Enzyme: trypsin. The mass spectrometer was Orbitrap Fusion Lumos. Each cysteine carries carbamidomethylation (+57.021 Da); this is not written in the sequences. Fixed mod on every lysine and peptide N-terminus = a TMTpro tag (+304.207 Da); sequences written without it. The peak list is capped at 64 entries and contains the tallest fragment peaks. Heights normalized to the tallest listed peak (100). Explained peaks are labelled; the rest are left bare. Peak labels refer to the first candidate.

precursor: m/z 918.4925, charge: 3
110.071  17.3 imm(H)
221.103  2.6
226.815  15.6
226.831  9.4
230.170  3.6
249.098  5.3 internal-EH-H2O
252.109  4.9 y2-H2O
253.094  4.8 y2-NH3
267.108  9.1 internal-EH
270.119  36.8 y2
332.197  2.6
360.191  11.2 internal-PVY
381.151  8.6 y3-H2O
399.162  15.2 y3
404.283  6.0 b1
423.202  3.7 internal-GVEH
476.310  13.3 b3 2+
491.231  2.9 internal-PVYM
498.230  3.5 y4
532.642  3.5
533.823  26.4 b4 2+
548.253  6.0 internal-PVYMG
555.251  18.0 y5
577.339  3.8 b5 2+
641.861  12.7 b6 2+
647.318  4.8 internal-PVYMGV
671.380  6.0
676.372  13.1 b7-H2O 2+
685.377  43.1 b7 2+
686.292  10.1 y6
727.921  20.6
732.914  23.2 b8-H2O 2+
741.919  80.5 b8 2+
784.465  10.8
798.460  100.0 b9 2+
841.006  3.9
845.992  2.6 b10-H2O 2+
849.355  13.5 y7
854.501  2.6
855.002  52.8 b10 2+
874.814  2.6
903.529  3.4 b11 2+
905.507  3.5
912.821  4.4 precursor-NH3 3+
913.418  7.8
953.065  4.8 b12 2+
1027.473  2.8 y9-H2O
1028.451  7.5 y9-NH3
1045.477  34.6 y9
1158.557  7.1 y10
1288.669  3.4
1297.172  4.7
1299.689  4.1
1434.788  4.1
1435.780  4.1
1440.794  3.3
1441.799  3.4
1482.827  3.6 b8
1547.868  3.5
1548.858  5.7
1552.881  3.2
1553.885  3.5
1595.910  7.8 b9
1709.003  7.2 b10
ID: VKDDSESLLLPVYMGVEHN
Confidence in the match: 99%
Other candidates: n/a
PTMs: only the fixed ones
Monoisotopic mass: 2752.4603 Da
Intensity explained: 82%
Bond coverage: 16 of 18
Source protein: Major outer membrane protein (Bd0427, Q6MQN4)
Residues: 259-277
Taxon: Bdellovibrio bacteriovorus
Observed mass: 2752.456 Da
Termini: one end was not made by the enzyme
Residues whose order the peaks leave open: K2-D3, H18-N19